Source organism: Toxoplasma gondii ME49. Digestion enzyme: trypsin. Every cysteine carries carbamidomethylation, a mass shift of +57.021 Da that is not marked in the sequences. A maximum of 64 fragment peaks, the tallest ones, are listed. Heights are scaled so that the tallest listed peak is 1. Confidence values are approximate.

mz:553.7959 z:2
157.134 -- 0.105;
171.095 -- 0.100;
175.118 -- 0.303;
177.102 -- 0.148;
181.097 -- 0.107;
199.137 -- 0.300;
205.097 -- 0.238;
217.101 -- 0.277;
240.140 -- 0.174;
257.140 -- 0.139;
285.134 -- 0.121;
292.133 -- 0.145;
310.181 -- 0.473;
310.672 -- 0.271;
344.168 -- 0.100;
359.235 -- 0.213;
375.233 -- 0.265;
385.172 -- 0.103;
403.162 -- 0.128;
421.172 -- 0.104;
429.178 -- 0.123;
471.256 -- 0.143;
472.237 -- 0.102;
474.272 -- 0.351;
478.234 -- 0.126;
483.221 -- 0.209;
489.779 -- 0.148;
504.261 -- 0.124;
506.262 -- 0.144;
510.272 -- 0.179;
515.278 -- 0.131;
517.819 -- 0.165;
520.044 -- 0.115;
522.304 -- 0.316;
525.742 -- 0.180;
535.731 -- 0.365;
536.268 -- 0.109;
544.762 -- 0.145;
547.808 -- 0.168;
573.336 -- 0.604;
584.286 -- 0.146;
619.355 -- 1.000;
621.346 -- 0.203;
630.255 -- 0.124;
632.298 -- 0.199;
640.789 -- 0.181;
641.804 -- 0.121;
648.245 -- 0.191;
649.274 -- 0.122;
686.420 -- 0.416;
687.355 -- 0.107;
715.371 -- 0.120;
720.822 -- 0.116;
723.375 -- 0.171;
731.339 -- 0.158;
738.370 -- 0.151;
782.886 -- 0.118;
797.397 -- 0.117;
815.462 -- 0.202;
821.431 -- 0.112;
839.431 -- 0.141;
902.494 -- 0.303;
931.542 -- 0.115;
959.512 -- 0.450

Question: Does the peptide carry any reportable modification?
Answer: No, there is none to report.

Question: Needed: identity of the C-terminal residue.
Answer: R, that is, arginine.

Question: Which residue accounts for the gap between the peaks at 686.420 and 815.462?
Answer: It works out to 129.042, which fits glutamate (E) (residue mass 129.043).

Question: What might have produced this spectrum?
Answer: QYELPTISR
Confidence: firm

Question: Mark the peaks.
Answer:
m/z 175.118: y1
m/z 375.233: y3
m/z 403.162: b3-H2O
m/z 421.172: b3
m/z 573.336: y5
m/z 686.420: y6
m/z 815.462: y7

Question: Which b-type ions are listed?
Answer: b3.